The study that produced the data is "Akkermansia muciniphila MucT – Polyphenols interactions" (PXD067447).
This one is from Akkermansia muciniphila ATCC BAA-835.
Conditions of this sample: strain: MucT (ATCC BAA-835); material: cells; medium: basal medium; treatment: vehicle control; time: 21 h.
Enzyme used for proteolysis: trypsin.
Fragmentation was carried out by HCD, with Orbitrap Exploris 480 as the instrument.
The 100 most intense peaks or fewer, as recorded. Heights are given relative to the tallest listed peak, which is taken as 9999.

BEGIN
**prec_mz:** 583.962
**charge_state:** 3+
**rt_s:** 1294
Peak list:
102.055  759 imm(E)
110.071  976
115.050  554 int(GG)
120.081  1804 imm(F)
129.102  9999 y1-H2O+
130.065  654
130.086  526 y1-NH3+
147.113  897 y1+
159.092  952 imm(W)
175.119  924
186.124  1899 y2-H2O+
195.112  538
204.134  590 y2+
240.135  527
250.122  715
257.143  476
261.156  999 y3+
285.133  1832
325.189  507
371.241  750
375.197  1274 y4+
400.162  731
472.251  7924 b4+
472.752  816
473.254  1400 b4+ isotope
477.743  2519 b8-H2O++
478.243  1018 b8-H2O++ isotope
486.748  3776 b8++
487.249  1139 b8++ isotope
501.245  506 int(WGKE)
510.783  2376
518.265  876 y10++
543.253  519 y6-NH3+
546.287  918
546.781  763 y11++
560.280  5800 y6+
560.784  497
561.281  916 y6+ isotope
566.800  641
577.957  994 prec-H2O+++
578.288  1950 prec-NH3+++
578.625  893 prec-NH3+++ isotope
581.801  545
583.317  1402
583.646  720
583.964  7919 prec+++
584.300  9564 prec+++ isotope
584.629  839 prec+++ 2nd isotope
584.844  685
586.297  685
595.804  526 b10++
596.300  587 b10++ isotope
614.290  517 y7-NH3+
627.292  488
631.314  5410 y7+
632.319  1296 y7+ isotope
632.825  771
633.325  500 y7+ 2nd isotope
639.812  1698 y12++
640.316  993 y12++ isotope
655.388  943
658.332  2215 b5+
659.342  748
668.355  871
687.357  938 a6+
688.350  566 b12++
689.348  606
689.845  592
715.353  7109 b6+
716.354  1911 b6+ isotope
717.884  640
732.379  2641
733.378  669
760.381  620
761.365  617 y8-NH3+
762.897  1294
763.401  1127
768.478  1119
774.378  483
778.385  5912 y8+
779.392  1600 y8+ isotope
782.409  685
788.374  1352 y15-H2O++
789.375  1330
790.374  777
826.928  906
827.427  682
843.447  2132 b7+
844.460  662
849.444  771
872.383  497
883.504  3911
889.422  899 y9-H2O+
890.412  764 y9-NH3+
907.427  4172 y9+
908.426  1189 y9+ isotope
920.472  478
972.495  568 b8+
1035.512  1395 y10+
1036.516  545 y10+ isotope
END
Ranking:
  RISDWGKEFAGQNGGK | confident
Modifications: none; Formula: C76H116N24O24; Monoisotopic mass: 1748.8594 Da; Intensity explained: 73%; Bonds covered: 11 of 15; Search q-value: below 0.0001; Source protein: Prepilin-type N-terminal cleavage/methylation domain-containing protein (Amuc_0563, B2UPC3); Position in protein: 54-69; Precursor neutral mass: 1748.864 Da; Order not fixed by the main ion series: R1-D4, G11-Q12